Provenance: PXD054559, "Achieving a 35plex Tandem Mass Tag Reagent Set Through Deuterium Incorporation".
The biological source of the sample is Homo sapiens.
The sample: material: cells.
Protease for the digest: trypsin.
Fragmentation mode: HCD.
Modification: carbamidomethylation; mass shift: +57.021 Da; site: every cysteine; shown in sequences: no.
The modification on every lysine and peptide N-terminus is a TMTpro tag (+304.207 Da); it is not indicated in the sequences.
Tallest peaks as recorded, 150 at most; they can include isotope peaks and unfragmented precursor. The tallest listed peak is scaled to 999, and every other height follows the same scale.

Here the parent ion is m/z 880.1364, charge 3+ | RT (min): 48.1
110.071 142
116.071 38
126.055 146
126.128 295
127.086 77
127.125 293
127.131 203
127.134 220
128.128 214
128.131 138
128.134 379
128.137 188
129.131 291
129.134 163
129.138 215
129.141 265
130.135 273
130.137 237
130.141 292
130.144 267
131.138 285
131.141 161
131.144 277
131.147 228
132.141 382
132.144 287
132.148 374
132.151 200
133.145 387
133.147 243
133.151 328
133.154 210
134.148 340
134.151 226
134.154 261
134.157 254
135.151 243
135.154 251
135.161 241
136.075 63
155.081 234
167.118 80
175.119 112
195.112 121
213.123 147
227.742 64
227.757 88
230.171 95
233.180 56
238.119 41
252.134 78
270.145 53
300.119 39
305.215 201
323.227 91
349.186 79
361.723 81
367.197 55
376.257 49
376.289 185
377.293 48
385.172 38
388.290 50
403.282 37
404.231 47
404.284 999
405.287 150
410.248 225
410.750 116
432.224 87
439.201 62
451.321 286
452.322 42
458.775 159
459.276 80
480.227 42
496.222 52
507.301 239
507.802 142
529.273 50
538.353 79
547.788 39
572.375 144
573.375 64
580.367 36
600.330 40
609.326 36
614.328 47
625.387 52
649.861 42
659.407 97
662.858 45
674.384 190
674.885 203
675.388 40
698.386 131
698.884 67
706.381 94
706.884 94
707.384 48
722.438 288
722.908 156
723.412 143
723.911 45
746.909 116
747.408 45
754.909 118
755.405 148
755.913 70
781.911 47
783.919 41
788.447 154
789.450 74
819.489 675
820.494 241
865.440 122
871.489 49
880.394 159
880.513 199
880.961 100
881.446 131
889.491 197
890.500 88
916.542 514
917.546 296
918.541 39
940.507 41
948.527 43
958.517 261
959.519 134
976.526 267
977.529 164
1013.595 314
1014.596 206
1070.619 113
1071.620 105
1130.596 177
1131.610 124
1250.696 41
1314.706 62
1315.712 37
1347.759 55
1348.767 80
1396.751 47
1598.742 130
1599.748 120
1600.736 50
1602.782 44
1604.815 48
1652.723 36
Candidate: VPASETSPGPPPM(+15.99)GPPPPSSK
Posterior probability: 99%
Also possible: n/a
Formula: C105[13C]14H190N24[15N]4O36S
Calculated mass: 2637.3969 Da
Matched intensity: 84%
Protein match: Steroid receptor RNA activator 1 (SRA1, Q9HD15)
Location: 51-71
Species: Homo sapiens
Precursor neutral mass: 2637.387 Da
Residues the ladder does not order: P2-A3, P8-G9
Peaks accounted for: y(1) 451.321, y(2) 538.353, y(3) 625.387, y(4) 722.438, y(4)^2 361.723, y(5) 819.489, y(5)^2 410.248, y(6) 916.542, y(6)^2 458.775, y(7) 1013.595, y(7)^2 507.301, y(8) 1070.619, y(9)^2 609.326, y(10) 1314.706, y(11)^2 706.381, y(12)^2 754.909, b(1) 404.284, b(3) 572.375, b(4) 659.407, b(5) 788.447, b(6) 889.491, b(7) 976.526, b(9) 1130.596, y(9)-18^2 600.330, y(11)-64 1347.759, y(11)-64^2 674.384, y(12)-64^2 722.908, b(6)-18 871.489, b(7)-18 958.517, a(1) 376.289, a(7) 948.527, PG-28 internal 127.086, PG internal 155.081, PP-28 internal 167.118, PP internal 195.112, PGP internal 252.134, PGPP internal 349.186, PASE internal 385.172, PPPM(+15.99) internal 439.201, PPPM(+15.99)G internal 496.222, cleaved tag 305.215, tag reporter 126.128, tag reporter 127.125, tag reporter 127.131, tag reporter 127.134, tag reporter 128.128, tag reporter 128.131, tag reporter 128.134, tag reporter 128.137, tag reporter 129.131, tag reporter 129.134, tag reporter 129.138, tag reporter 129.141, tag reporter 130.135, tag reporter 130.137, tag reporter 130.141, tag reporter 130.144, tag reporter 131.138, tag reporter 131.141, tag reporter 131.144, tag reporter 131.147, tag reporter 132.141, tag reporter 132.144, tag reporter 132.148, tag reporter 132.151, tag reporter 133.145, tag reporter 133.147, tag reporter 133.151, tag reporter 133.154, tag reporter 134.148, tag reporter 134.151, tag reporter 134.154, tag reporter 134.157, tag reporter 135.151, tag reporter 135.154, tag reporter 135.161, a(1) 13C 377.293, b(1) 13C 405.287, y(5)^2 13C 410.750, y(1) 13C 452.322, y(6)^2 13C 459.276, y(7)^2 13C 507.802, b(3) 13C 573.375, y(11)-64^2 13C 674.885, y(11)-64^2 13C2 675.388, y(11)^2 13C 706.884, y(11)^2 13C2 707.384, y(12)-64^2 13C 723.412, y(12)-64^2 13C2 723.911, y(12)^2 13C 755.405, y(12)^2 13C2 755.913, b(5) 13C 789.450, y(5) 13C 820.494, b(6) 13C 890.500, y(6) 13C 917.546, y(6) 13C2 918.541, b(7)-18 13C 959.519, b(7) 13C 977.529, y(7) 13C 1014.596, y(8) 13C 1071.620, y(10) 13C 1315.712, y(11)-64 13C 1348.767